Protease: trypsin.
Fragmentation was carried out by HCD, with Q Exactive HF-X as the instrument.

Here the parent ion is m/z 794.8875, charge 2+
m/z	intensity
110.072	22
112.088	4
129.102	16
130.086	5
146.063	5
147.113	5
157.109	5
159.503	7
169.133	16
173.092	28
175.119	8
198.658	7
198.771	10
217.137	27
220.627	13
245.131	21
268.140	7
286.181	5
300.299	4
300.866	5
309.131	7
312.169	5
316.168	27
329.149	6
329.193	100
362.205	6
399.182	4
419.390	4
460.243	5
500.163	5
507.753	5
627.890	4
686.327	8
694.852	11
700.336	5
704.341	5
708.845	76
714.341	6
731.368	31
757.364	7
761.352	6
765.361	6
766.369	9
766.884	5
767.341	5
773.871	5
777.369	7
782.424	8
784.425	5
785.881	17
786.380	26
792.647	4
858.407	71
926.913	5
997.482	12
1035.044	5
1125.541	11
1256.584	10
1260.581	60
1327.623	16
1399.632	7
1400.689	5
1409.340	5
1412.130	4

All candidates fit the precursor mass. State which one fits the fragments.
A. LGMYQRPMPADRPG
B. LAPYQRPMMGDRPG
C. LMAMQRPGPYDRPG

(C)
Count of matched b and y ions: 5 for A, 5 for B and 11 for C.

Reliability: secure, 99%
Explained peaks: y3 329.19 | b12 2+ 708.85 | y8 858.41 | b11 1260.58 | b6 731.37 | y2 173.09 | b3 316.17 | a2 217.14 | p-NH3 2+ 786.38 | b2 245.13 | p-H2O 2+ 785.88 | y12-NH3 1327.62 | y9-NH3 997.48 | y10-NH3 1125.54 | y11-NH3 1256.58 | y6-H2O 686.33 | b13 2+ 757.36 | b6-NH3 714.34 | y7 761.35 | y9 2+ 507.75 | b12-NH3 2+ 700.34 | y3-NH3 312.17 | R-NH3 immonium 112.09